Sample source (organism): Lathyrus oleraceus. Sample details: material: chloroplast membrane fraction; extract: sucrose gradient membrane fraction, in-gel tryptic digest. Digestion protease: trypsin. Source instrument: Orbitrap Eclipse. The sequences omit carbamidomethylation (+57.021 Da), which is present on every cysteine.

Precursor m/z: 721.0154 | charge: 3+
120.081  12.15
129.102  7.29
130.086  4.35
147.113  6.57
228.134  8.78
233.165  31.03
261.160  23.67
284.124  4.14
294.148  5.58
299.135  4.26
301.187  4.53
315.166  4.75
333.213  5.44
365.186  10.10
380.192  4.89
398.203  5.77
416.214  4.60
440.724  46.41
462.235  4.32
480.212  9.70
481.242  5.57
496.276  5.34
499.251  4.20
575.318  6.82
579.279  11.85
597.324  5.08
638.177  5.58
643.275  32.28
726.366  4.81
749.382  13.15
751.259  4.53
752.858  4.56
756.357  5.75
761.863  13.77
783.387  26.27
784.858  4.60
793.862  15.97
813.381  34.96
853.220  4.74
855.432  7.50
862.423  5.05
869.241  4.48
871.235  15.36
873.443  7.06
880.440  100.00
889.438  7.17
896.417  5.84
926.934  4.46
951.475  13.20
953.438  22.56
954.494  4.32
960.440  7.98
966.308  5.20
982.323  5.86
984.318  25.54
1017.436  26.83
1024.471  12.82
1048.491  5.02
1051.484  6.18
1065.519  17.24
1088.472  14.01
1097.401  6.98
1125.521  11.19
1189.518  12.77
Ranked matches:
* LFINSPGGSVTAGM[Oxidation]GIYDAM[Oxidation]K (99%)
PTMs: oxidation on M14 and oxidation on M20
Theoretical neutral mass: 2160.0231 Da
Precursor mass error: +0.6 ppm
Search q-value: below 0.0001
Matched peaks:
120.081  12.15 = Imm-F
129.102  7.29 = y1-18
130.086  4.35 = y1-17
147.113  6.57 = y1
228.134  8.78 = ?
233.165  31.03 = a2
261.160  23.67 = b2
284.124  4.14 = ?
294.148  5.58 = y2
299.135  4.26 = int. NSP
301.187  4.53 = y3-64
315.166  4.75 = int. INS
333.213  5.44 = ?
365.186  10.10 = y3
380.192  4.89 = ?
398.203  5.77 = int. PGGSV
416.214  4.60 = y4-64
440.724  46.41 = ?
462.235  4.32 = int. FINS
480.212  9.70 = y4
481.242  5.57 = ?
496.276  5.34 = ?
499.251  4.20 = int. PGGSVT
575.318  6.82 = b5
579.279  11.85 = y5-64
597.324  5.08 = ?
638.177  5.58 = ?
643.275  32.28 = y5
726.366  4.81 = ?
749.382  13.15 = y7-64
751.259  4.53 = ?
752.858  4.56 = ?
756.357  5.75 = y6
761.863  13.77 = y16-64^2
783.387  26.27 = ?
784.858  4.60 = y16-18^2
793.862  15.97 = y16^2
813.381  34.96 = y7
853.220  4.74 = ?
855.432  7.50 = b9-18
862.423  5.05 = ?
869.241  4.48 = ?
871.235  15.36 = ?
873.443  7.06 = b9
880.440  100.00 = ?
889.438  7.17 = ?
896.417  5.84 = y8-64
926.934  4.46 = ?
951.475  13.20 = ?
953.438  22.56 = y9-64
954.494  4.32 = ?
960.440  7.98 = ?
966.308  5.20 = ?
982.323  5.86 = ?
984.318  25.54 = ?
1017.436  26.83 = y9
1024.471  12.82 = y20^2
1048.491  5.02 = ?
1051.484  6.18 = ?
1065.519  17.24 = ?
1088.472  14.01 = y10
1097.401  6.98 = ?
1125.521  11.19 = y11-64
1189.518  12.77 = y11